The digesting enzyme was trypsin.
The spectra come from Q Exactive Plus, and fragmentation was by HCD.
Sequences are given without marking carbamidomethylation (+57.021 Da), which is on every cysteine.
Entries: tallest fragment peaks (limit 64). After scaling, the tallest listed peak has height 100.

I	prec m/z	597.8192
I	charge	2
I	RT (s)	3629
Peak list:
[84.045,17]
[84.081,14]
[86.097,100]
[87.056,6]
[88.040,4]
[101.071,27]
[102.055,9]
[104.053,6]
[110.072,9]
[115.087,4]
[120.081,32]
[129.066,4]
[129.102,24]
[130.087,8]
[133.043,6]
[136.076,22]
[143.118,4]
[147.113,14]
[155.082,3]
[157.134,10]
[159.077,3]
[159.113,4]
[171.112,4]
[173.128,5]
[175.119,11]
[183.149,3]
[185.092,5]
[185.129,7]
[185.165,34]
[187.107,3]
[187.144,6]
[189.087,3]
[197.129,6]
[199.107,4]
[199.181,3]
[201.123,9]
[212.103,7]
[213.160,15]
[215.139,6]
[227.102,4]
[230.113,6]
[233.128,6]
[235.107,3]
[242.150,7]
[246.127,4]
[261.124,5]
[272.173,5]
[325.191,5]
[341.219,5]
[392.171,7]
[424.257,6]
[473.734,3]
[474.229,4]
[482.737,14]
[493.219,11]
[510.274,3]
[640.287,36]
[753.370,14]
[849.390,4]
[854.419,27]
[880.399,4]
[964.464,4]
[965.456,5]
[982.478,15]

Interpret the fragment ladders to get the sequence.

The precursor is at m/z 597.8192, its charge is 2+, and its neutral mass is 1193.624 Da.

The y ions, taken from the C-terminus, build up from water plus a proton (19.018):
y1 175.119: +156.101 = R
y3 392.171: +217.052 = a gap (could be C(+57.02) + G, in either order)
y4 493.219: +101.048 = T
y5 640.287: +147.068 = F
y6 753.370: +113.083 = L/I
y7 854.419: +101.049 = T
y8 982.478: +128.059 = Q
MH+ exceeds the last y ion by 212.15, corresponding to a gap (could be L/I + V, in either order)

b series | from N-terminus | start H+ (1.007):
b2 213.160: +212.153 = a gap (could be L/I + V, in either order)
b3 341.219: +128.059 = Q

Result: <gap 212.153>QTLFT<gap 217.052>R, incomplete where a mass is shown. Each L may be isoleucine.

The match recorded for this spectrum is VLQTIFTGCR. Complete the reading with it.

- VL: calculated 212.152, observed 212.153
- GC[Carbamidomethyl]: calculated 217.052, observed 217.052
Its calculated mass is 1193.623 Da, and the precursor gives 1193.624.

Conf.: 0.99
Matched peaks: 175.119 = y(1), 392.171 = y(3), 493.219 = y(4), 640.287 = y(5), 753.370 = y(6), 854.419 = y(7), 982.478 = y(8), 213.160 = b(2), 341.219 = b(3), 964.464 = y(8)-H2O, 965.456 = y(8)-NH3, 482.737 = y(8)-H2O 2+, 424.257 = b(4)-H2O, 185.165 = a(2), 159.077 = int TG, 187.144 = int TI-CO, 197.129 = int TI-H2O, 212.103 = int QT-H2O, 215.139 = int TI, 230.113 = int QT, 242.150 = int LQ, 84.045 = imm Q-NH3, 86.097 = imm L/I, 101.071 = imm Q, 120.081 = imm F, 133.043 = imm C(cam)